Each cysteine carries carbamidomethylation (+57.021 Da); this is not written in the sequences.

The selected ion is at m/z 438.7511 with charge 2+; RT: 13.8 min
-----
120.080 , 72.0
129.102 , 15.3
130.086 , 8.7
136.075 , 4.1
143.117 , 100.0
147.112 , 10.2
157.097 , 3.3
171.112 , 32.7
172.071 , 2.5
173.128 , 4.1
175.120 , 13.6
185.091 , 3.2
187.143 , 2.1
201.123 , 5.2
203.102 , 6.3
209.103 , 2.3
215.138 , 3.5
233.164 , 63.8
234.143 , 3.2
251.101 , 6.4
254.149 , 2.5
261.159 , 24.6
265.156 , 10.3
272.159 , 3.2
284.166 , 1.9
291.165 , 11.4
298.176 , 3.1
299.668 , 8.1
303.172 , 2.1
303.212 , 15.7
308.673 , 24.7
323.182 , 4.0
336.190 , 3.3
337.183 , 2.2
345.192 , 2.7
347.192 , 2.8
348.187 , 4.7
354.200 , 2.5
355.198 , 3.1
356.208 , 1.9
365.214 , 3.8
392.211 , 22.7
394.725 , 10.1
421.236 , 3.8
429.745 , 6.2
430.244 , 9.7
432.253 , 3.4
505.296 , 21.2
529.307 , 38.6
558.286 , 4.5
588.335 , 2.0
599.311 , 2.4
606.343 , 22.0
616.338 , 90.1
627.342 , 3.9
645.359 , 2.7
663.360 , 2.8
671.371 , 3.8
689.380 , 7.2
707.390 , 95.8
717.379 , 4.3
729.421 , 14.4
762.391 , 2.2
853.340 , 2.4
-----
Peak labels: y1 +R (175.120); y2 +K (303.212); y3 +E (432.253); y4 +P (529.307); y4^2+ (265.156); y5 +S (616.338); y5^2+ (308.673); y6 +L (729.421); y6^2+ (365.214); b2 +FL (261.159); b3 +S (348.187); y5-NH3 (599.311); y5-H2O^2+ (299.668); y6-H2O^2+ (356.208); a2 (233.164); p-H2O^2+ (429.745); SP-CO internal (157.097); LS-CO internal (173.128); SP internal (185.091); LS internal (201.123); LSP internal (298.176); PEK-H2O internal (337.183); PEK internal (355.198); imm. F (120.080)
Candidate peptides:
#1 FLSPEKR [almost certain]
Monoisotopic mass: 875.4865 Da
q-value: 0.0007
From protein: Serine/threonine-protein phosphatase 4 regulatory subunit 1 (ppfr-1, G5ECH5)
Protein positions: 1130-1136
Species: Caenorhabditis elegans
Neutral mass: 875.488 Da

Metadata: The material is from Caenorhabditis elegans. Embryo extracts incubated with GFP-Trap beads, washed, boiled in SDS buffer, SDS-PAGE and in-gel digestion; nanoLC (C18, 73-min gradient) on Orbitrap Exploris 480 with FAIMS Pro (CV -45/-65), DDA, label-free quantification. Sample details: material: embryos; treatment: heat stress (26 °C); extract: GFP-Trap immunoprecipitation. Digestion of the proteins employed trypsin. The instrument was Orbitrap Exploris 480, and the fragmentation method was HCD.